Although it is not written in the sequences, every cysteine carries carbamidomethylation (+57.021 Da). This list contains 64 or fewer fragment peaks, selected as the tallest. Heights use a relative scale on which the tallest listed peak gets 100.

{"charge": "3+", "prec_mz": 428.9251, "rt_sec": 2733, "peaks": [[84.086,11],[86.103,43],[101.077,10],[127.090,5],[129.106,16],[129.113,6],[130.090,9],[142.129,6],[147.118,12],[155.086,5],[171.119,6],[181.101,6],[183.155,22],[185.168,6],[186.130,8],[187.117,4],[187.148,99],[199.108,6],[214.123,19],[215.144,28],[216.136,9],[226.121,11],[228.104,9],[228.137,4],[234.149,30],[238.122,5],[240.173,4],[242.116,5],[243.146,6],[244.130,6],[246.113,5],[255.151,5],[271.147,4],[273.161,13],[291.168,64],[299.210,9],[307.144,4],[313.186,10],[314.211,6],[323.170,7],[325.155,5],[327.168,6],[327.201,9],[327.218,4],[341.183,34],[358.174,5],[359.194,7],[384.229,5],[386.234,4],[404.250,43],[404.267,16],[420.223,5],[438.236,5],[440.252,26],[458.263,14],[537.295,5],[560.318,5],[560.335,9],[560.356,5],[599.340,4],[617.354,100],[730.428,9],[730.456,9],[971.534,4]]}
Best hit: TIVSGPIGGVIGSK
Confidence: 99%
Next best: none
Modified residues: none | Error: +6.7 ppm | Bonds covered: 10 of 13 | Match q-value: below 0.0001
What each peak is: 147.118: y1, 234.149: y2, 291.168: y3, 404.250: y4, 560.335: y6, 617.354: y7, 730.456: y8, 971.534: y11, 215.144: b2, 314.211: b3, 458.263: b5, 129.106: y1-H2O, 130.090: y1-NH3, 216.136: y2-H2O, 273.161: y3-H2O, 386.234: y4-H2O, 599.340: y7-H2O, 440.252: b5-H2O, 537.295: b6-H2O, 187.148: a2, 127.090: internal-GP-CO, 155.086: internal-GP, 214.123: internal-GGV, 226.121: internal-VSG-H2O, 228.137: internal-IGG, 242.116: internal-SGP, 244.130: internal-VSG, 327.201: internal-IGGV, 341.183: internal-VSGP

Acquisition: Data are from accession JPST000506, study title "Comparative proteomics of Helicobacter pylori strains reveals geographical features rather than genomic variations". Sample conditions: organism: Helicobacter pylori. The digest was prepared with trypsin.